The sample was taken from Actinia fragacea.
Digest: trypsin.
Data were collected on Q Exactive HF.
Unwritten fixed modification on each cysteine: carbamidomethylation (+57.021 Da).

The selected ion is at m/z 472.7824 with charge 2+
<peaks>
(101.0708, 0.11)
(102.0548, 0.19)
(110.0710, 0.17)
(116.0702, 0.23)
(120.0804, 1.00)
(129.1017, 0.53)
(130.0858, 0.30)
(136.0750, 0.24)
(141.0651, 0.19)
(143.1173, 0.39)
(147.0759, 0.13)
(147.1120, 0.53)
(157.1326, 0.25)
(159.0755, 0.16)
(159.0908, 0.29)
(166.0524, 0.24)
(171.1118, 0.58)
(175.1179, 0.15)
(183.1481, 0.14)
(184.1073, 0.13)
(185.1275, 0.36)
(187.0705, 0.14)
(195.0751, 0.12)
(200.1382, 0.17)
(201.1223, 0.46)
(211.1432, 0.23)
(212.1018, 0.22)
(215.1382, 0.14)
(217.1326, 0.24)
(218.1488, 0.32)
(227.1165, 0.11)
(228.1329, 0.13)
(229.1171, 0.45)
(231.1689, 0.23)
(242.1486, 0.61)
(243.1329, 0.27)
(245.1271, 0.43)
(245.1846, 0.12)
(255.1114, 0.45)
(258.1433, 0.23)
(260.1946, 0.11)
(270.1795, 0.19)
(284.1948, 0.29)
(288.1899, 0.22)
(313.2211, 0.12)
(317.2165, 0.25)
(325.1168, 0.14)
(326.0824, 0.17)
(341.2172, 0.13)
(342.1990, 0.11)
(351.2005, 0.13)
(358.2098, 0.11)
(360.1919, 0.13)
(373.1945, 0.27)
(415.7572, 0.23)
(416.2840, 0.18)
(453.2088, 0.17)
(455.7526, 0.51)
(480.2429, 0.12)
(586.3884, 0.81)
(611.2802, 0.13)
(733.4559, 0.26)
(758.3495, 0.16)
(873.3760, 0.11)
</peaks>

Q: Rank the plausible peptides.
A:
#1 NPFGLVVAK (prob. 99%)

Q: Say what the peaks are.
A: 120.0804 is immonium F; 129.1017 is y1-18; 130.0858 is y1-17; 147.1120 is y1; 184.1073 is a2; 195.0751 is b2-17; 200.1382 is y2-18; 201.1223 is y2-17; 212.1018 is b2; 218.1488 is y2; 270.1795 is internal GLV; 317.2165 is y3; 415.7572 is y8^2; 416.2840 is y4; 586.3884 is y6; 733.4559 is y7

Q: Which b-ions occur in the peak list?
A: b2.

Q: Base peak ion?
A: m/z 120.0804 = immonium F; the immonium ion of phenylalanine.